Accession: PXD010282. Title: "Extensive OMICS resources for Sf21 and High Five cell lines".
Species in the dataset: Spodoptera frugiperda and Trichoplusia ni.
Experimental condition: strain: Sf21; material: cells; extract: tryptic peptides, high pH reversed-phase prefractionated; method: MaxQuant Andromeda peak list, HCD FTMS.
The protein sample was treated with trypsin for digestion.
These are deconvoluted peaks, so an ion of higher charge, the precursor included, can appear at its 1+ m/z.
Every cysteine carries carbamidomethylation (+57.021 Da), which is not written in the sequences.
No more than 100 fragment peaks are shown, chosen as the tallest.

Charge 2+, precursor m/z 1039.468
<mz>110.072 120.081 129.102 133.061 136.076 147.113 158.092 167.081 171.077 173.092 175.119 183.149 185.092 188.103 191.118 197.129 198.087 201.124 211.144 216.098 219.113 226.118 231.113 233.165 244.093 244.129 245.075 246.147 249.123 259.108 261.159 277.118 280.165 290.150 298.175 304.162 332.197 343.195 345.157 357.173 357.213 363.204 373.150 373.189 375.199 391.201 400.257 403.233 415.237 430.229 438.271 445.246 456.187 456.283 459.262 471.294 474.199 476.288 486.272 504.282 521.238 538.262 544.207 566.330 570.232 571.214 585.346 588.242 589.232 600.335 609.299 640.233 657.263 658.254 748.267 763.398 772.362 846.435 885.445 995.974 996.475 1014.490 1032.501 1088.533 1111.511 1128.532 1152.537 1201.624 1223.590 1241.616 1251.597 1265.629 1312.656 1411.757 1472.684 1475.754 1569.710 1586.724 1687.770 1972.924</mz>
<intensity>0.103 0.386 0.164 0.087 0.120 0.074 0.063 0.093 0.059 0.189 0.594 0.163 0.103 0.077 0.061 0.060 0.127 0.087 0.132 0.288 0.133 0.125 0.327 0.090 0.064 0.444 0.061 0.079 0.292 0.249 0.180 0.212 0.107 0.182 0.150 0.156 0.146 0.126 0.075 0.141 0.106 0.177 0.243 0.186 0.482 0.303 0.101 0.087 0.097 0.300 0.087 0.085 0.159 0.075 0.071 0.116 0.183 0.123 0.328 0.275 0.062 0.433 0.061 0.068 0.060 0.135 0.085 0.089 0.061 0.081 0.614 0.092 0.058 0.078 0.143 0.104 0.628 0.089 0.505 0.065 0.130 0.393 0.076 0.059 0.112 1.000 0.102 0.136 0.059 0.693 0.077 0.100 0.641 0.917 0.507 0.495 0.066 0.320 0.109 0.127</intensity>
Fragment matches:
y1 +R	175.12
y2 +E	304.16
y3 +A	375.20
y4 +Y	538.26
y5 +A	609.30
y6 +Y	772.36
y7 +L	885.45
y8 +E	1014.49
y9 +N	1128.53
y10 +L	1241.62
y11 +A	1312.66
y12 +C	1472.68
y13 +N	1586.72
y14 +T	1687.77
b2 +EF	277.12
y1-NH3	158.09
y4-NH3	521.24
y8-H2O	996.48
y9-NH3	1111.51
y13-NH3	1569.71
b2-H2O	259.11
b3-H2O	373.15
b4-H2O	474.20
b5-H2O	588.24
b6-H2O	748.27
a2	249.12
NT-CO internal	188.10
NT-H2O internal	198.09
NT internal	216.10
NE internal	244.09
CAL internal	345.16
imm(F)	120.08
imm(Y)	136.08
First choice: EFNTNCALNELYAYAER
P(correct): 99%
Elemental formula: C90H132N24O31S
Calculated monoisotopic mass: 2076.9211 Da
Share of listed intensity explained: 51%
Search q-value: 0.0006
Order not fixed by the main ion series: E1-F2